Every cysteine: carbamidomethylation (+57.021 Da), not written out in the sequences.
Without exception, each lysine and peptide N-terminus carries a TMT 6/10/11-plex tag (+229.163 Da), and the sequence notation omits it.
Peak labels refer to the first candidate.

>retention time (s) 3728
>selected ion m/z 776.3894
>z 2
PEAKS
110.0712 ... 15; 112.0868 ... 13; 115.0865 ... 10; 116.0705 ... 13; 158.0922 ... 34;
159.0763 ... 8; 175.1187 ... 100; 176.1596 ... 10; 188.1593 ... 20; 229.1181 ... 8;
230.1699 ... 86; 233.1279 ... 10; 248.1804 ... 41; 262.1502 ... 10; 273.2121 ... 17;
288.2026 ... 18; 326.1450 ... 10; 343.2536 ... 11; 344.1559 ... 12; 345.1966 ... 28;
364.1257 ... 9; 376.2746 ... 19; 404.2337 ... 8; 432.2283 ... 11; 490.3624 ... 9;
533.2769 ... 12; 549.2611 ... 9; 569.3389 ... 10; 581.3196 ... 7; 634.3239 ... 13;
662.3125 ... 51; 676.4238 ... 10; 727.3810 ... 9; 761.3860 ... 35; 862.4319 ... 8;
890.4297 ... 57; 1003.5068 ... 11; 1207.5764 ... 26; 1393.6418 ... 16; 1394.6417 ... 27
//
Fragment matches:
y1+ +R 175.1187
y5+ 549.2611
y11+ 1207.5764
b1+ +D 345.1966
b2+ +S 432.2283
b3+ +T 533.2769
b4+ +E 662.3125
b5+ +V 761.3860
b6+ +E 890.4297
b7+ +I 1003.5068
y1-NH3+ 158.0922
y3-NH3+ 344.1559
a2+ 404.2337
a4+ 634.3239
a6+ 862.4319
int. TG 159.0763
int. EV 229.1181
immonium R-NH3 112.0868
cleaved tag 230.1699
Assignment: DSTEVEISTGER - 0.99
Modified residues: only the fixed ones
Calculated monoisotopic mass: 1550.7627 Da
Mass error: +1.0 ppm
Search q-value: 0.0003
From protein: Dedicator of cytokinesis protein 7 (DOCK7, Q96N67)
Position in protein: 418-429
Residues the ladder does not order: S8-E11

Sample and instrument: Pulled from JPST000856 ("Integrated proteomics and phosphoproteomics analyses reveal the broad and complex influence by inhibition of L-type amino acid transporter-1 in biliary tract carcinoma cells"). Sampled organism(s): Homo sapiens. Experimental condition: strain: KKU-213; material: biliary tract cancer cells; extract: whole proteome. The proteins had been digested by trypsin. MS used: Q Exactive.